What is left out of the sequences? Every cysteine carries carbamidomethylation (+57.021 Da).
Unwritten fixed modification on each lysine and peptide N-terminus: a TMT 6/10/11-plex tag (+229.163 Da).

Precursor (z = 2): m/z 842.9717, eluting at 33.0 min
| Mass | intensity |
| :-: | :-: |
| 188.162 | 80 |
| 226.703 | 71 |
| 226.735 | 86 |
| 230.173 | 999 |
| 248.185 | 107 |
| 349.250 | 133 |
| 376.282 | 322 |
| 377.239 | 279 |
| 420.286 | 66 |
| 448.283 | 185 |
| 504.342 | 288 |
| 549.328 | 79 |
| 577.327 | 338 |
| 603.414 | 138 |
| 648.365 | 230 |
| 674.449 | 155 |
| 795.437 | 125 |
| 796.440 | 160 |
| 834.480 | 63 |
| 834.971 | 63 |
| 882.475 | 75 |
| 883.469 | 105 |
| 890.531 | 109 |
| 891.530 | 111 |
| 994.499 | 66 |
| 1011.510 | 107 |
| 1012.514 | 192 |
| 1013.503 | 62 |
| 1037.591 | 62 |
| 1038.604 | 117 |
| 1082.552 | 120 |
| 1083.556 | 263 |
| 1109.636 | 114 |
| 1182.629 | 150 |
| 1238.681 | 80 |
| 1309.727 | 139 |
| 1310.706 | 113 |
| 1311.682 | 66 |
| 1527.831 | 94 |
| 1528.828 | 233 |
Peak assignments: y1 +K = 376.282; y2 +Q = 504.342; y3 +V = 603.414; y4 +A = 674.449; y6 +SE = 890.531; y7 +F = 1037.591; b2 +FA = 448.283; b3 +E = 577.327; b4 +A = 648.365; b5 +F = 795.437; b6 +S = 882.475; b7 +E = 1011.510; b8 +A = 1082.552; a1 = 349.250; a2 = 420.286; a3 = 549.328; intact tag = 230.173; y6 isotope = 891.530
Candidates, best first: {"FAEAFSEAVQK": "90%"}
Mods: only the fixed ones; Monoisotopic mass: 1683.9238 Da; Mass error: +3.0 ppm; Cleavages seen: 9 of 10; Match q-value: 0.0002; Neutral mass: 1683.929 Da

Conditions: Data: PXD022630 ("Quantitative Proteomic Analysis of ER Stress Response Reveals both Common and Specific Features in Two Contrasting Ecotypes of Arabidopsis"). The sample was sourced from Arabidopsis thaliana. Sample conditions: material: whole seedlings. The enzyme used for digestion was trypsin. How were the spectra acquired? On Q Exactive, using HCD.